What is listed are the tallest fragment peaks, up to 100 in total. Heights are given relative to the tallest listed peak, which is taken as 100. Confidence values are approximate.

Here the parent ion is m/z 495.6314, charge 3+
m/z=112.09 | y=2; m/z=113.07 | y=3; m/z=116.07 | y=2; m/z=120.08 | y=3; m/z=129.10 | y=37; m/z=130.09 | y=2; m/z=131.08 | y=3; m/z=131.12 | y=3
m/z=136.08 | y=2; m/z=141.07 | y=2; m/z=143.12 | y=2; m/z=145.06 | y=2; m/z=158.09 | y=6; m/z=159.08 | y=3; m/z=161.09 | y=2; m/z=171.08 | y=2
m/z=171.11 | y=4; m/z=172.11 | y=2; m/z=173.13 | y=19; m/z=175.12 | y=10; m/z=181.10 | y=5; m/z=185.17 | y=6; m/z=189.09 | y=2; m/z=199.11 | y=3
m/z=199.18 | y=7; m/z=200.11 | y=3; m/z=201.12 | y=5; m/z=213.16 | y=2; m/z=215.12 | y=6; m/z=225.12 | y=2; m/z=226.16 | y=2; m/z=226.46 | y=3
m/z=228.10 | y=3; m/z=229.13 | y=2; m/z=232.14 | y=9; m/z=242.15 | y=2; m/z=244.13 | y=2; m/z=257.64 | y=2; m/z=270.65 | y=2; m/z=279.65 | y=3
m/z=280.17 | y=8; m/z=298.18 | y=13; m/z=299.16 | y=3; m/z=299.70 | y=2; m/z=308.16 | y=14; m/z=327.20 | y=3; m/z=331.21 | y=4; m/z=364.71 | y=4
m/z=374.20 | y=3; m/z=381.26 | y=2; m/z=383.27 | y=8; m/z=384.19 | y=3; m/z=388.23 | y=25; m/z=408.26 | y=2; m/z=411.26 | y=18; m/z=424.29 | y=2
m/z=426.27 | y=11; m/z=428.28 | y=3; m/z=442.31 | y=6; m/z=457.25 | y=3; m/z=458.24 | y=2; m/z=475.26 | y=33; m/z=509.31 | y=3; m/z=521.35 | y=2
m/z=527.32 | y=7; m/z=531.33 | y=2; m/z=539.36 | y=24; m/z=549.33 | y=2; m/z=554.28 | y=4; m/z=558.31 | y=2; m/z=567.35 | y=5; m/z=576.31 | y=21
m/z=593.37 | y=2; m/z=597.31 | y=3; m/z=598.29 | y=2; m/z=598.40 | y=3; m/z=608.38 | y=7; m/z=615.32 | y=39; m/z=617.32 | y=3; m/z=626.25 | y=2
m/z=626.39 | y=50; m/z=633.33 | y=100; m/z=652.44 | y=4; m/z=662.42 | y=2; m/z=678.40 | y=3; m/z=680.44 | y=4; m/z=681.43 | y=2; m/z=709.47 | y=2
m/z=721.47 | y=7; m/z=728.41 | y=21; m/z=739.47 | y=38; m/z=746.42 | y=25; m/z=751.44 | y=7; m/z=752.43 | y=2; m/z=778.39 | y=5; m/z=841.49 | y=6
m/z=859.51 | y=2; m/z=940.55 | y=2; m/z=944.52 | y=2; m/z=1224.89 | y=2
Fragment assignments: 112.09 is immonium R-NH3, 131.08 is internal-GT-CO, 141.07 is internal-GT-H2O, 143.12 is internal-IG-CO, 145.06 is internal-SG, 158.09 is y(1)-NH3, 159.08 is internal-GT, 161.09 is internal-TS-CO, 171.08 is internal-TS-H2O, 171.11 is internal-IG, 173.13 is internal-TV-CO, 175.12 is y(1), 185.17 is internal-VL-CO, 189.09 is internal-TS, 201.12 is internal-TV, 213.16 is internal-VL, 215.12 is y(2)-NH3, 229.13 is y(5)-H2O^2, 232.14 is y(2), 242.15 is internal-KP[+15.9949], 244.13 is internal-SGV, 279.65 is y(6)-H2O^2, 308.16 is y(7)-H2O^2, 331.21 is y(3), 364.71 is y(8)-H2O^2, 383.27 is internal-VLIG, 388.23 is y(4), 408.26 is b(4)-H2O, 426.27 is b(4), 457.25 is y(5)-H2O, 458.24 is y(5)-NH3, 475.26 is y(5), 509.31 is b(5)-H2O, 527.32 is b(5), 549.33 is b(11)^2, 558.31 is y(6)-H2O, 576.31 is y(6), 598.40 is a(6), 608.38 is b(6)-H2O, 615.32 is y(7)-H2O, 626.39 is b(6), 633.33 is y(7), 721.47 is b(7)-H2O, 728.41 is y(8)-H2O, 739.47 is b(7), 746.42 is y(8), 841.49 is y(9)-H2O, 859.51 is y(9)
Leading candidate: AIKP[+15.9949]TVLIGTSGVGR [weak, 45%]

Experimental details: Proteins were subjected to digestion with trypsin. Peptides were fragmented with HCD.